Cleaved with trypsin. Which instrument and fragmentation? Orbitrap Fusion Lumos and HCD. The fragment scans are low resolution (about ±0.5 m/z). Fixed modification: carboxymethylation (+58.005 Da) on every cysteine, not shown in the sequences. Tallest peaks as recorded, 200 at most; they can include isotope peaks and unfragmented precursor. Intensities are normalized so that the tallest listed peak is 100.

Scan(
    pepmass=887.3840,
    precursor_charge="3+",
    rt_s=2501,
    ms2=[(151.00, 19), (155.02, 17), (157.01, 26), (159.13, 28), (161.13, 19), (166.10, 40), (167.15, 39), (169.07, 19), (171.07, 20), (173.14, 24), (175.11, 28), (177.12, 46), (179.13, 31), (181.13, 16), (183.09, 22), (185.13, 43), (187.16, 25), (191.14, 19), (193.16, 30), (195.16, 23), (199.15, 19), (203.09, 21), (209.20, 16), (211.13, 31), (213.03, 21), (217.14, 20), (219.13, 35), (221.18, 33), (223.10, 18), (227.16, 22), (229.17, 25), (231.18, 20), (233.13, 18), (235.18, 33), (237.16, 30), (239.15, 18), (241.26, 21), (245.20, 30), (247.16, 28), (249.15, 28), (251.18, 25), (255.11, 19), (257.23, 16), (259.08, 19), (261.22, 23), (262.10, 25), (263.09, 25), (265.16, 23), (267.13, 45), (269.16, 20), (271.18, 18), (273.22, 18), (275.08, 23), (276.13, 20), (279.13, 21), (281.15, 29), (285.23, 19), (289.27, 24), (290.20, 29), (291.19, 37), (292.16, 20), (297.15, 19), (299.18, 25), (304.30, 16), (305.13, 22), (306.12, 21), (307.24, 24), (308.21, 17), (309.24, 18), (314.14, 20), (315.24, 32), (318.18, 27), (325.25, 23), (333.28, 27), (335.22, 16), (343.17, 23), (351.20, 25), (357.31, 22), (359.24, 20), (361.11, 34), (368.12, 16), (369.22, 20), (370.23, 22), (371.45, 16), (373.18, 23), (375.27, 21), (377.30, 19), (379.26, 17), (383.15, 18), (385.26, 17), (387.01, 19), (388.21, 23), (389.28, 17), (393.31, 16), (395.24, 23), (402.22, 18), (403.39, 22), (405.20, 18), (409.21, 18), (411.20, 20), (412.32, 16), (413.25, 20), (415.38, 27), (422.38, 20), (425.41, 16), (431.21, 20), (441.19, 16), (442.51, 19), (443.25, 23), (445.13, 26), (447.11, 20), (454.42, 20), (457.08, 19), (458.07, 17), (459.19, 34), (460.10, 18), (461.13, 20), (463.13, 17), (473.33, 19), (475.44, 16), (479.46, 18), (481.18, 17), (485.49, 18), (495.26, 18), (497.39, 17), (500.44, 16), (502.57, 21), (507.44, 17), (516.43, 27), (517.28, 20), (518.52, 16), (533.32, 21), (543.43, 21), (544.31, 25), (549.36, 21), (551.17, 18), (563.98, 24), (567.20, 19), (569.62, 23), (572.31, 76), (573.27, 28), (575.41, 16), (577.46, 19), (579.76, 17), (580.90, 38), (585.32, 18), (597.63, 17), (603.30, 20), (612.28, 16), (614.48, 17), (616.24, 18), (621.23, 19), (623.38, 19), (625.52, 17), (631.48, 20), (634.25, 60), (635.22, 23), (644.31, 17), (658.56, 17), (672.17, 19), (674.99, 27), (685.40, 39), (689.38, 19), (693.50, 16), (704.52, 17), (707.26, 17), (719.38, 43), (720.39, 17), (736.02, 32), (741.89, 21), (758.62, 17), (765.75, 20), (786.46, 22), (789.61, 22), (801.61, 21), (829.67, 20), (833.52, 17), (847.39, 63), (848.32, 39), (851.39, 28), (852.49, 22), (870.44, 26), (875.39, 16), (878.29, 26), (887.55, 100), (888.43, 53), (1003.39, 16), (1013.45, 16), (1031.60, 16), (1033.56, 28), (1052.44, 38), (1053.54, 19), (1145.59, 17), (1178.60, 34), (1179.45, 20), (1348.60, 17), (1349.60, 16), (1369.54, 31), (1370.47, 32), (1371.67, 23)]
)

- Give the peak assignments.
  m/z 166.10: y(1)
m/z 267.13: y(2)
m/z 368.12: y(3)
m/z 634.25: y(5)
m/z 1052.44: y(9)
m/z 1369.54: y(12)
m/z 685.40: y(12)++
m/z 741.89: y(13)++
m/z 259.08: b(2)
m/z 388.21: b(3)
m/z 459.19: b(4)
m/z 572.31: b(5)
m/z 719.38: b(6)
m/z 847.39: b(7)
m/z 1178.60: b(10)
m/z 1348.60: b(12)
m/z 674.99: b(12)++
m/z 616.24: y(5)-H2O
m/z 441.19: b(4)-H2O
m/z 1013.45: b(9)-H2O
m/z 573.27: b(5) isotope
m/z 635.22: y(5) isotope
m/z 720.39: b(6) isotope
m/z 848.32: b(7) isotope
m/z 1053.54: y(9) isotope
m/z 1179.45: b(10) isotope
m/z 1349.60: b(12) isotope
m/z 1370.47: y(12) isotope

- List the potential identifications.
  1) CPEALFQPSFLGMESCGIHETTF (99%)